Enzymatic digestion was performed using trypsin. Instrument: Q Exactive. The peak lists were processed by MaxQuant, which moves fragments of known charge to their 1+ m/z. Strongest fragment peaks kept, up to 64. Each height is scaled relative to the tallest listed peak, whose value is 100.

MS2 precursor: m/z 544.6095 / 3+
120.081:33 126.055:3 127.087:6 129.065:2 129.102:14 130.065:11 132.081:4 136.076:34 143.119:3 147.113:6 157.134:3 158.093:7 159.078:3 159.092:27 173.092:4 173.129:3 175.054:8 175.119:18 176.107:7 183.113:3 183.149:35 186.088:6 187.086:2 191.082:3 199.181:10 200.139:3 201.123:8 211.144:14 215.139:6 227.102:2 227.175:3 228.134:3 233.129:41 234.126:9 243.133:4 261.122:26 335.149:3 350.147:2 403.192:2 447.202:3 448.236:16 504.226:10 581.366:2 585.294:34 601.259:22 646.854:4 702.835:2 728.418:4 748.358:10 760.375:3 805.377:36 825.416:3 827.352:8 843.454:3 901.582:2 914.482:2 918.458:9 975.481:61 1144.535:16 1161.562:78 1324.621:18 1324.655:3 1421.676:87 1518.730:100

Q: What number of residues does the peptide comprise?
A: Peptide length = 13 residues.

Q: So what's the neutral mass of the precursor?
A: The expression (m/z − 1.00728) × 3 evaluates to 1630.807 Da.

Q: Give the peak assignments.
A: 175.119 = y1, 335.149 = y2, 448.236 = y3, 585.294 = y4, 748.358 = y5, 805.377 = y6, 403.192 = y6²⁺, 918.458 = y7, 975.481 = y8, 1161.562 = y9, 1324.621 = y10, 1421.676 = y11, 1518.730 = y12, 211.144 = b2, 158.093 = y1-NH3, 1144.535 = y9-NH3, 702.835 = y11-NH3²⁺, 183.149 = a2, 228.134 = int. GLG, 233.129 = int. PY-CO, 261.122 = int. PY, 350.147 = int. YW, 447.202 = int. PYW, 504.226 = int. PYWG, 136.076 = immonium Y, 159.092 = immonium W

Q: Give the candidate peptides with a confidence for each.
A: LPPYWGLGYHLC(+57.02)R
Posterior probability: 99%